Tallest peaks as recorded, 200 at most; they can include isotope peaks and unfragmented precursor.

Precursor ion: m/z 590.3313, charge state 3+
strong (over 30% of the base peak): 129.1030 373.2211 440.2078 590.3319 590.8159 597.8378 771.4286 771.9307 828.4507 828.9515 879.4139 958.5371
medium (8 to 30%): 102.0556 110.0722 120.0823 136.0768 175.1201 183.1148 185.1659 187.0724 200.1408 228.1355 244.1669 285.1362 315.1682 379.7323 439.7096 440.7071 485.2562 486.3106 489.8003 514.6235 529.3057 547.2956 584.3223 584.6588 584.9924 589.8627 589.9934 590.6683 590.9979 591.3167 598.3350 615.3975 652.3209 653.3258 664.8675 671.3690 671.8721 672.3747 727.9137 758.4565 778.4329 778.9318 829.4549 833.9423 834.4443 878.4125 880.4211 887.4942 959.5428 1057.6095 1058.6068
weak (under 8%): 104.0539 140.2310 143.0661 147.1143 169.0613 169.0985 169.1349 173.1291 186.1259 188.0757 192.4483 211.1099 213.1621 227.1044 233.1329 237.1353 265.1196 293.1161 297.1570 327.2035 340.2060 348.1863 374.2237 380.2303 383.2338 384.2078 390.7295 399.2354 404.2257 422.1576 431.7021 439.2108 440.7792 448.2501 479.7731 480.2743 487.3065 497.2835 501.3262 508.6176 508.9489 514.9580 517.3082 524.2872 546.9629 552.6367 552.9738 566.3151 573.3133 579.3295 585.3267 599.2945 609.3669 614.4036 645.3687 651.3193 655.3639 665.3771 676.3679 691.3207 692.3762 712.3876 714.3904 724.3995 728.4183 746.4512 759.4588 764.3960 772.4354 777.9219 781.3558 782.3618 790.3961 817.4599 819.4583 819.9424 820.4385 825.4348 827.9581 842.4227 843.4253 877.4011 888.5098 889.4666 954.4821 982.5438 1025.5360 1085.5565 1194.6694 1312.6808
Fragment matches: {"175.1201": "y1", "373.2211": "y3", "486.3106": "y4", "614.4036": "y5", "758.4565": "y7", "379.7323": "y7^2", "887.4942": "y8", "958.5371": "y9", "479.7731": "y9^2", "1057.6095": "y10", "529.3057": "y10^2", "1194.6694": "y11", "597.8378": "y11^2", "671.3690": "y12^2", "727.9137": "y13^2", "771.4286": "y14^2", "514.6235": "y14^3", "828.4507": "y15^2", "552.6367": "y15^3", "228.1355": "b2", "315.1682": "b3", "712.3876": "b6", "819.9424": "y15-NH3^2", "211.1099": "b2-NH3", "297.1570": "b3-H2O", "200.1408": "a2", "584.3223": "precursor-H2O^3", "584.6588": "precursor-NH3^3", "590.3319": "precursor^3", "186.1259": "internal-GK", "237.1353": "internal-HV", "285.1362": "internal-FH", "384.2078": "internal-FHV", "485.2562": "internal-SLFH", "102.0556": "Imm-E", "110.0722": "Imm-H", "120.0823": "Imm-F", "374.2237": "y3 iso1", "380.2303": "y7^2 iso1", "480.2743": "y9^2 iso1", "514.9580": "y14^3 iso1", "552.9738": "y15^3 iso1", "584.9924": "precursor-NH3^3 iso1", "585.3267": "precursor-NH3^3 iso2", "590.6683": "precursor^3 iso1", "590.9979": "precursor^3 iso2", "598.3350": "y11^2 iso1", "671.8721": "y12^2 iso1", "672.3747": "y12^2 iso2", "728.4183": "y13^2 iso1", "759.4588": "y7 iso1", "771.9307": "y14^2 iso1", "772.4354": "y14^2 iso2", "820.4385": "y15-NH3^2 iso1", "828.9515": "y15^2 iso1", "829.4549": "y15^2 iso2", "959.5428": "y9 iso1", "1058.6068": "y10 iso1"}
First choice: LNSLFHVAESGKIPTR
Estimated confidence: high, 99%
Modifications: none
Elemental formula: C79H129N23O23
Calculated monoisotopic mass: 1767.9632 Da
Error: +5.0 ppm
Backbone bonds with an ion: 13 of 15
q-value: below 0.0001
Protein match: Glutamate synthase large subunit domain 1 stand-alone protein (DEACI_1340, A0A8S0XVY5)
Likely co-fragmented peptide: RIEPLDTEAMAQIRK/3 at m/z 590.99, with y1 147.1143, b3 399.2354, y5 615.3975, b6 724.3995, b9 1025.5360

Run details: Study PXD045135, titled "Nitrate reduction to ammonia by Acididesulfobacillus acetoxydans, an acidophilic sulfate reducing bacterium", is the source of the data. Source organism: Acididesulfobacillus acetoxydans. Sample details: strain: DSM 29876; material: cells; medium: anoxic basal medium with glycerol and yeast extract; time: mid-exponential phase; treatment: nitrate as electron acceptor (20 mM nitrate). Protein digestion was performed with trypsin. Spectra were acquired by HCD fragmentation; the instrument was Orbitrap Exploris 480.